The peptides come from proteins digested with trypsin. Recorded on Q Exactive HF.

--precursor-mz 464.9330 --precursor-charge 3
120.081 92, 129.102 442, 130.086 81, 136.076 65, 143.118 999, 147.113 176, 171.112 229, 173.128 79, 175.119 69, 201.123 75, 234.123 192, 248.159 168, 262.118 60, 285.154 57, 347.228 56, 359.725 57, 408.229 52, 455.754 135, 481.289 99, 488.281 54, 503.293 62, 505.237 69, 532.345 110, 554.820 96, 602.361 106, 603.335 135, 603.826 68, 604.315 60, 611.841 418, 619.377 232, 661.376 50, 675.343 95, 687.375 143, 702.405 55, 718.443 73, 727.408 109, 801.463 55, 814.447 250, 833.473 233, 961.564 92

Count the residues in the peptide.
Length: 13 residues.

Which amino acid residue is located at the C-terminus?
K, that is, lysine.

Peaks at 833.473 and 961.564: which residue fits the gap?
A difference of 128.091 is observed; it matches lysine (K), residue mass 128.095.

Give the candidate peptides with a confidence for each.
AVNFKDVSGKVTK
Chance of being right: 0.99
Also possible: n/a

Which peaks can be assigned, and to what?
120.081 (immonium F), 129.102 (y1-H2O+), 130.086 (y1-NH3+), 143.118 (a2+), 147.113 (y1+), 171.112 (b2+), 173.128 (int VT-CO), 201.123 (int VT), 234.123 (int NF-CO), 248.159 (y2+), 262.118 (int NF), 285.154 (b3+), 347.228 (y3+), 359.725 (y7++), 408.229 (y8-H2O++), 481.289 (y9++), 505.237 (int NFKD), 532.345 (y5+), 554.820 (y10++), 611.841 (y11++), 619.377 (y6+), 661.376 (y12++), 675.343 (b6+), 718.443 (y7+), 833.473 (y8+), 961.564 (y9+)

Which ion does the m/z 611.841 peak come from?
m/z 611.841 is due to y11++, that is, the last 11 residues (NFKDVSGKVTK), charge 2+.

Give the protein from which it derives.
Elongation factor 1-alpha (100114226, A0A7M7LUH4), residues 440 to 452.